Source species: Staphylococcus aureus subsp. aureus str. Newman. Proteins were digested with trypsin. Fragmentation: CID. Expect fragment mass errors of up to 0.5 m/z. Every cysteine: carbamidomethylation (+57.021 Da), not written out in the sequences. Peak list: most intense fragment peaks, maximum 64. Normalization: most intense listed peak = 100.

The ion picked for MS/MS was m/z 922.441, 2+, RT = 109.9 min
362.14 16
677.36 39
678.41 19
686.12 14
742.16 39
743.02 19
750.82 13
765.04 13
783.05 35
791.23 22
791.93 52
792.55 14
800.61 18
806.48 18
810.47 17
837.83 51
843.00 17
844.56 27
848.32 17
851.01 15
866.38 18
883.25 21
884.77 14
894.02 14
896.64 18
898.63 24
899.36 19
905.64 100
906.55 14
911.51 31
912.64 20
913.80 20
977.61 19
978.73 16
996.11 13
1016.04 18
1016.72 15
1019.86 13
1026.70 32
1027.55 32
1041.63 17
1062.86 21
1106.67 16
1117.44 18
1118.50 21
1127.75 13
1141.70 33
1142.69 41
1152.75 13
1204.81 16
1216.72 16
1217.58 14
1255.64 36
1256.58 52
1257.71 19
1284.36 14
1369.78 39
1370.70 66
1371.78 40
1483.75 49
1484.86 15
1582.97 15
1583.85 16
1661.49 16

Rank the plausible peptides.
YVVLNNDDSFSEYLR[+10.0083]
Match confidence: 99%

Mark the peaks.
y5 at 677.36, y7 at 911.51, y8 at 1026.70, y9 at 1141.70, y10 at 1255.64, y11 at 1369.78, y12 2+ at 742.16, b3 at 362.14, y6-H2O at 806.48, b7-H2O at 800.61, p-H2O 2+ at 913.80, y5 isotope at 678.41, y7 isotope at 912.64

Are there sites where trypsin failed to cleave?
No missed sites.